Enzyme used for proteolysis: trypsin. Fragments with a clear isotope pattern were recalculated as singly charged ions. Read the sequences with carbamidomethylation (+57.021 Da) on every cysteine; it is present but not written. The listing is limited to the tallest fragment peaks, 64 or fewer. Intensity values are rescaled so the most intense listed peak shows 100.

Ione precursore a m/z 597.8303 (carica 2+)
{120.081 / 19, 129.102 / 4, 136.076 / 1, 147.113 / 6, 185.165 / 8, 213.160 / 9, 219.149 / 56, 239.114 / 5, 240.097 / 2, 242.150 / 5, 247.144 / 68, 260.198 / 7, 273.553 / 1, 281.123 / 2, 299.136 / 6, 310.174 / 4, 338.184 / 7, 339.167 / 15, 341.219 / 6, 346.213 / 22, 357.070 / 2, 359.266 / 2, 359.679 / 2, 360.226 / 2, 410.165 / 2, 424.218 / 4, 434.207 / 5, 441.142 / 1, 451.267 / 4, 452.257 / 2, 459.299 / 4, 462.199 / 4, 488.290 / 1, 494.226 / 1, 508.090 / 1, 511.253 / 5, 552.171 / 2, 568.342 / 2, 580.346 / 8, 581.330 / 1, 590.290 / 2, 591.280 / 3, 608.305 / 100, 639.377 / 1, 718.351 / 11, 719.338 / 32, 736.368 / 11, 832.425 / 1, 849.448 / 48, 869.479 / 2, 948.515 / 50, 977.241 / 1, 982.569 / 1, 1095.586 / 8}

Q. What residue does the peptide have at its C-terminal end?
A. Lysine, symbol K.

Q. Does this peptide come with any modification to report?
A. Negative.

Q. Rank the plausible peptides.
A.
* VFVLQPSNYK 99%

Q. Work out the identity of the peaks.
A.
120.081  F immonium
129.102  y1-H2O+
136.076  Y immonium
147.113  y1+
185.165  VL-CO internal
213.160  VL internal
219.149  a2+
242.150  LQ internal
247.144  b2+
281.123  PSN-H2O internal
299.136  PSN internal
310.174  y2+
341.219  VLQ internal
346.213  b3+
359.679  y6-H2O++
360.226  FVL internal
424.218  y3+
459.299  b4+
462.199  PSNY internal
488.290  FVLQ internal
494.226  y4-NH3+
511.253  y4+
590.290  y5-H2O+
591.280  y5-NH3+
608.305  y5+
718.351  y6-H2O+
719.338  y6-NH3+
736.368  y6+
832.425  y7-NH3+
849.448  y7+
948.515  y8+
1095.586  y9+

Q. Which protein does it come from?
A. Protein ABHD13 (LOC118268874, A0A9R0D455, Spodoptera frugiperda), residues 66 to 75; the same sequence is also encoded elsewhere (other genes: 2).